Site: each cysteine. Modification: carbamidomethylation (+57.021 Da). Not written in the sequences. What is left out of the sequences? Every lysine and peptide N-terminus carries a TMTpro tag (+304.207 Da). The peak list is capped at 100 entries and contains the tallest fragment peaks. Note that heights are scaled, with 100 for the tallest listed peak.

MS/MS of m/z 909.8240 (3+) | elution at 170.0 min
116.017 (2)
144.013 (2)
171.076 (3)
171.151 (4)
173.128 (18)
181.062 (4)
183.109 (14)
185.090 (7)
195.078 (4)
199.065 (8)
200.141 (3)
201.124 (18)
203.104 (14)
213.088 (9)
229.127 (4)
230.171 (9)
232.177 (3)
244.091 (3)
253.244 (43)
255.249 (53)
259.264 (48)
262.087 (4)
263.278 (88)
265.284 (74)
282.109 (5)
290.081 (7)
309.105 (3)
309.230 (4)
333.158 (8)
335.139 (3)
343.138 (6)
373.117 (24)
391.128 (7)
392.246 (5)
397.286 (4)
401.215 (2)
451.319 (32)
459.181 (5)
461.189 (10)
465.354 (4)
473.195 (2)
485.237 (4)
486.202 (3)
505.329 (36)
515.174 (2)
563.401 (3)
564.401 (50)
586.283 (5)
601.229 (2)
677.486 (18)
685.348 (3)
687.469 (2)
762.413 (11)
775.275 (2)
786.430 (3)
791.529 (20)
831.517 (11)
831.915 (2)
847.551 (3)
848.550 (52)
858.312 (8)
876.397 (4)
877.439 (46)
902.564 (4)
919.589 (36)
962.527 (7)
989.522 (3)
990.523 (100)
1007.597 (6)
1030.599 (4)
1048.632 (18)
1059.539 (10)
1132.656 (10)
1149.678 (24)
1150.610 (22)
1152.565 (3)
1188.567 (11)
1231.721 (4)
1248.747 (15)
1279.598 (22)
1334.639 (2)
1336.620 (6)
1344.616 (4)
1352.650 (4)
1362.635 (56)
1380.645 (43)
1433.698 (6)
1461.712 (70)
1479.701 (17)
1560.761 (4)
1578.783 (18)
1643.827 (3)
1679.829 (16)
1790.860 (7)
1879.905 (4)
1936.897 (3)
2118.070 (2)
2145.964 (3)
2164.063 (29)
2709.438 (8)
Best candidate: SLPCDICETVVTEAGNLLK
P(correct): 99%
Mods: only the fixed ones
Precursor error: +0.8 ppm
Share of listed intensity explained: 59%
Bond coverage: 16 of 18
Residues whose order the peaks leave open: P3-C4, C7-E8
Annotated peaks: {"int(TV-CO)": 173.128, "int(TV)": 201.124, "int(CE-CO)": 262.087, "int(CE)": 290.081, "int(PCD)": 373.117, "int(CET)": 391.128, "b1": 392.246, "y1": 451.319, "int(LPCD)": 486.202, "b2": 505.329, "y2": 564.401, "y3": 677.486, "b4": 762.413, "int(PCDICE)": 775.275, "y4": 791.529, "y5-NH3": 831.517, "y5": 848.550, "b5": 877.439, "y6-NH3": 902.564, "y6": 919.589, "a6": 962.527, "b6": 990.523, "y7": 1048.632, "y8-NH3": 1132.656, "y8": 1149.678, "y9-NH3": 1231.721, "y9": 1248.747, "b8": 1279.598, "a9": 1352.650, "b9-H2O": 1362.635, "b9": 1380.645, "b10-H2O": 1461.712, "b10": 1479.701, "b11-H2O": 1560.761, "b11": 1578.783, "b12": 1679.829, "b13-H2O": 1790.860, "b14": 1879.905, "b17": 2164.063}

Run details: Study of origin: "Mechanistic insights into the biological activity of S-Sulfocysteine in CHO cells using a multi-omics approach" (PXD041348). This sample is of Cricetulus griseus origin. Recorded for this sample: run type: fraction series; strain: CHO-K1 GS; material: cells; extract: tryptic peptides, high pH reversed-phase fraction; fraction: fraction 3. Protease: trypsin. Instrument used: timsTOF Pro.